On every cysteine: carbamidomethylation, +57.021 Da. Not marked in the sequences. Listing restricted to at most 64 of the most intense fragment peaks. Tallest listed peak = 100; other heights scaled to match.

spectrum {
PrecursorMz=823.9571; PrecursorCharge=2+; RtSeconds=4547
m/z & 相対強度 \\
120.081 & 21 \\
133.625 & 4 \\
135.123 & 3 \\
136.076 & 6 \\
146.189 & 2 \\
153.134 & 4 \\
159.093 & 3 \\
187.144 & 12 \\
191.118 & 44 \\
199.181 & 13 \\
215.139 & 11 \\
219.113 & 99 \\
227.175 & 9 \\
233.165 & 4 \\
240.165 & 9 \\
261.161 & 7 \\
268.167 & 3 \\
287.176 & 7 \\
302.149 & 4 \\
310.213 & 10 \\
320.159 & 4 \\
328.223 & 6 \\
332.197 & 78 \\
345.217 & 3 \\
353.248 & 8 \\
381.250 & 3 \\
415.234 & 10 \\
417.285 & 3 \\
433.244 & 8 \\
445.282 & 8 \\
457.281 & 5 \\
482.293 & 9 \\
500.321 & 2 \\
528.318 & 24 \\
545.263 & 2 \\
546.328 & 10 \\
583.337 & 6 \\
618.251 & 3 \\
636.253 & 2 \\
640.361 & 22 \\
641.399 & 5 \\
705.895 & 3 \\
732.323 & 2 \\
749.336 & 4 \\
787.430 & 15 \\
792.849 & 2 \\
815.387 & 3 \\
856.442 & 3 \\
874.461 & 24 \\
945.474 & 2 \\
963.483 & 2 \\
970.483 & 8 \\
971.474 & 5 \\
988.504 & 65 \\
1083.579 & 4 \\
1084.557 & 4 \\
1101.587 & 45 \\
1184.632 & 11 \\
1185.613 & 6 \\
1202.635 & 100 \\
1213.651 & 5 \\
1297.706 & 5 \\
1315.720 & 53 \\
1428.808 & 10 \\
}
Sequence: AFIITINSFGTELSK[Label:13C(6)] (about even, 50%); AFIITLNSFGTELSK[Label:13C(6)] (about even, 50%)
Leucine and isoleucine cannot be told apart here.
Ion assignments for the first candidate:
y1: 153.134
y2: 240.165
y3: 353.248
y4: 482.293
y5: 583.337
y6: 640.361
y7: 787.430
y8: 874.461
y9: 988.504
y10: 1101.587
y11: 1202.635
y12: 1315.720
y13: 1428.808
b2: 219.113
b3: 332.197
b4: 445.282
b5: 546.328
y1-H2O: 135.123
y8-H2O: 856.442
y9-NH3: 971.474
y10-H2O: 1083.579
y10-NH3: 1084.557
y11-H2O: 1184.632
y11-NH3: 1185.613
y12-H2O: 1297.706
y13-H2O^2: 705.895
b5-H2O: 528.318
b6-H2O: 641.399
a2: 191.118
a4: 417.285
int IT-CO: 187.144
int II-CO: 199.181
int IT: 215.139
int II: 227.175
int FI-CO: 233.165
int FI: 261.161
int IIT-H2O: 310.213
int IIT: 328.223
immonium F: 120.081

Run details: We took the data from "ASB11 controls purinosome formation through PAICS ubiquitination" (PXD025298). Organism: Homo sapiens. The study asks how the E3 ligase adaptor ASB11 controls purinosome formation through ubiquitination of the purine synthesis enzyme PAICS. Cells overexpressing ASB11 (heavy SILAC) or an empty vector (light SILAC) were treated with MG132 and mixed, and ubiquitinated peptides were enriched to map ASB11 substrates. Cleaved with trypsin. Fragmentation = HCD.